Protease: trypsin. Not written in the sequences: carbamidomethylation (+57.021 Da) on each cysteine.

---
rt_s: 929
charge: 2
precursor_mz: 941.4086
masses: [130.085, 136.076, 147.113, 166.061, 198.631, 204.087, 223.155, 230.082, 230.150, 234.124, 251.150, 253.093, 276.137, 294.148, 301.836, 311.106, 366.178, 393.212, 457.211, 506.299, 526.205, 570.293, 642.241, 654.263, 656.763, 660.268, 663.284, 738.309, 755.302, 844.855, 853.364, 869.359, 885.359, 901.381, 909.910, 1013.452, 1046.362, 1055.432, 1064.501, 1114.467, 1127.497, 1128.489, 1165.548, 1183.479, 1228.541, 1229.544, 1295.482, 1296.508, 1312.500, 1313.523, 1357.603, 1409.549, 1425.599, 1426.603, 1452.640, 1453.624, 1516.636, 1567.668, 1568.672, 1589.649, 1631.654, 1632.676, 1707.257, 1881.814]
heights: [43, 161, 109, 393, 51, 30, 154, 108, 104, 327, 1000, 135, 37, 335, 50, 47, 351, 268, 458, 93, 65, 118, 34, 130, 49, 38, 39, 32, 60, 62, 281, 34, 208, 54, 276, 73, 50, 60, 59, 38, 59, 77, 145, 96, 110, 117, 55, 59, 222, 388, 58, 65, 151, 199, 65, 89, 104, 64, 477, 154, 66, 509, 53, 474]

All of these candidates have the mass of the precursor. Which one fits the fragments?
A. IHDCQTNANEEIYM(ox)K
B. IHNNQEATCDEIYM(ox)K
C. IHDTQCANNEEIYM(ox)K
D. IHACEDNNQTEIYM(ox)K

A, which is IHDCQTNANEEIYM(ox)K.

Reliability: 0.99
Fragment ions:
| m/z | ion |
|---|---|
| 251.15 | b2 |
| 1881.81 | parent |
| 457.21 | y3 |
| 366.18 | b3 |
| 294.15 | y2 |
| 393.21 | y3-64 |
| 1312.50 | b11 |
| 1426.60 | b12 M+1 |
| 136.08 | Imm-Y |
| 223.16 | a2 |
| 1425.60 | b12 |
| 253.09 | internal-HD |
| 654.26 | b5 |
| 570.29 | y4 |
| 1229.54 | y10 M+1 |
| 1228.54 | y10 |
| 147.11 | y1 |
| 1516.64 | y12 |
| 230.15 | y2-64 |
| 1183.48 | b10 |
| 1013.45 | y8 |
| 1631.65 | y13 |
| 526.21 | b4 |
| 1452.64 | y12-64 |
| 1567.67 | y13-64 |
| 755.30 | b6 |
| 1127.50 | y9 |
| 1295.48 | b11-17 |
| 656.76 | b11^2 |
| 311.11 | internal-YM(ox) |
| 130.09 | y1-17 |
| 276.14 | y2-18 |
| 869.36 | b7 |